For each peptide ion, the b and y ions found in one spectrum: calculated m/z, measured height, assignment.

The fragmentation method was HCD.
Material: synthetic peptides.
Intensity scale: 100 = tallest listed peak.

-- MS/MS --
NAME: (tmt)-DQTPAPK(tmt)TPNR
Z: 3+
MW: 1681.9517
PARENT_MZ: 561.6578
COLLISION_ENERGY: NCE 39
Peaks
(175.1190 68.75) "y1+"
(345.1971 68.75) "b1+"
(386.2146 25.00) "y3+"
(471.2901 50.00) "y6++"
(473.2557 43.75) "b2+"
(487.2623 12.50) "y4+"
(555.3351 100.00) "y8++"
(574.3034 93.75) "b3+"
(598.8556 37.50) "b7++"
(605.8589 25.00) "y9++"
(649.3795 50.00) "b8++"
(669.8882 50.00) "y10++"
(742.3933 50.00) "b5+"
(754.9273 50.00) "b10++"
(941.5730 25.00) "y6+"
(1109.6628 12.50) "y8+"

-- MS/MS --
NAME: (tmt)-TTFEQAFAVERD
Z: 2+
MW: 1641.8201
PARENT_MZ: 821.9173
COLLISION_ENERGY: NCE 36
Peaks
(290.1459 73.00) "y2+"
(331.2179 60.01) "b1+"
(419.1885 16.00) "y3+"
(432.2656 40.99) "b2+"
(518.2569 18.99) "y4+"
(579.3340 28.00) "b3+"
(589.2940 17.00) "y5+"
(708.3766 54.00) "b4+"
(736.3624 18.01) "y6+"
(755.3986 66.99) "b11++"
(807.3995 25.00) "y7+"
(836.4351 54.00) "b5+"
(907.4723 100.00) "b6+"
(935.4581 39.99) "y8+"
(1054.5406 48.00) "b7+"
(1064.5007 21.00) "y9+"
(1125.5778 45.00) "b8+"
(1211.5691 29.00) "y10+"
(1224.6462 18.99) "b9+"
(1312.6168 39.99) "y11+"
(1353.6888 13.00) "b10+"

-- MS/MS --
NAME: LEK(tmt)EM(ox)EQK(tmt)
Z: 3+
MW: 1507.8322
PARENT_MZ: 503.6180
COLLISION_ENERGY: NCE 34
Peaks
(243.1339 11.00) "b2+"
(300.6996 6.00) "b3++"
(365.2209 7.00) "b4++"
(376.2757 45.00) "y1+"
(390.7098 5.00) "y4++"
(438.7386 6.00) "b5++"
(504.3343 100.00) "y2+"
(600.3918 10.00) "b3+"
(633.3769 36.01) "y3+"
(633.8600 25.00) "y6++"
(729.4344 11.00) "b4+"
(780.4123 5.00) "y4+"